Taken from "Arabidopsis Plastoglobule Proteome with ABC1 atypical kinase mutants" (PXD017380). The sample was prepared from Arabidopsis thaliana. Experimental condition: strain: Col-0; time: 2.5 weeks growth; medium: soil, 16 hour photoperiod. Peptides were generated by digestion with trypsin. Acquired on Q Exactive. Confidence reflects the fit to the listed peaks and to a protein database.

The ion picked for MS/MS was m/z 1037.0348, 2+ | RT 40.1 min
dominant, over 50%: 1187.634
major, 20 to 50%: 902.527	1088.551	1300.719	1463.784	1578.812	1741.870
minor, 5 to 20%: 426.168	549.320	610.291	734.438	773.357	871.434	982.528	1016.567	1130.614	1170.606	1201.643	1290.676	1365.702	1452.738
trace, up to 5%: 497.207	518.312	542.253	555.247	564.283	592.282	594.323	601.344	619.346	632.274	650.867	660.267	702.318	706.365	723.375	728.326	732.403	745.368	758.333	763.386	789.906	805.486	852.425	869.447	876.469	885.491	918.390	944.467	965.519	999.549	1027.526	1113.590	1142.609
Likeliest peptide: LAFYDYIGNNPAK[Carbamidomethyl]GGLFR (more likely than not)
Measured neutral mass: 2072.055 Da
Ions assigned: internal FYD (426.17), internal AFYD (497.21), y5 (549.32), internal YDYI (555.25), b5-H2O (592.28), y11++ (594.32), b5 (610.29), y12++ (650.87), y13++ (732.40), y6 (734.44), b6 (773.36), y14++ (789.91), y7 (805.49), y15++ (871.43), y8-NH3 (885.49), y8 (902.53), y9-NH3 (999.55), y9 (1016.57), y10-NH3 (1113.59), y10 (1130.61), y11-NH3 (1170.61), y11 (1187.63), y12 (1300.72), y13 (1463.78), y14 (1578.81), y15 (1741.87)